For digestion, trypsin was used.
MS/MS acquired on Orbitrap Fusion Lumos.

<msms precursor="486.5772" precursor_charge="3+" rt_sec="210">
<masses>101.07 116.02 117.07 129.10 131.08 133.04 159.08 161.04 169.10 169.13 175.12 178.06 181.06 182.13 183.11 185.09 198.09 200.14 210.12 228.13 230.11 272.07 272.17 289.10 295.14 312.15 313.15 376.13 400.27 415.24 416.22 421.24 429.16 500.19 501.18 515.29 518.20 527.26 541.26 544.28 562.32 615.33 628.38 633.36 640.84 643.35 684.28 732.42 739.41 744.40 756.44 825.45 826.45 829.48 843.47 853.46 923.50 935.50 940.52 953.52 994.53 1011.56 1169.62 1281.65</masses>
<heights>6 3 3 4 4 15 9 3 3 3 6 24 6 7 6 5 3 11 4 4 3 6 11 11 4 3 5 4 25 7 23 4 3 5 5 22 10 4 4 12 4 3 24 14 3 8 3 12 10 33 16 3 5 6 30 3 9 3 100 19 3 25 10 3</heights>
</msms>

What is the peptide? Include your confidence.
* C(+57.02)QSAAPSQLDKPR | 99%

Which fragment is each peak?
imm(Q) 101.07
int(SA-CO) 131.08
a1 133.04
int(SA) 159.08
int(AP) 169.10
y1 175.12
int(PS) 185.09
int(SAA) 230.11
b2-NH3 272.07
y2 272.17
b2 289.10
int(PSQ-H2O) 295.14
int(PSQ) 313.15
b3 376.13
y3 400.27
b4-H2O 429.16
b5-H2O 500.19
b5-NH3 501.18
y4 515.29
b5 518.20
int(PSQLD) 541.26
y5 628.38
y12-NH3++ 640.84
b7-H2O 684.28
y6-NH3 739.41
y6 756.44
y7-H2O 825.45
y7-NH3 826.45
y7 843.47
y8-NH3 923.50
y8 940.52
y9-NH3 994.53
y9 1011.56
y11 1169.62

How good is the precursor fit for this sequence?
Using the theoretical m/z of 486.5770, one obtains an error of +0.3 ppm.

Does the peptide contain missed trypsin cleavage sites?
No, none.

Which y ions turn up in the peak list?
y1, y2, y3, y4, y5, y6, y7, y8, y9 and y11.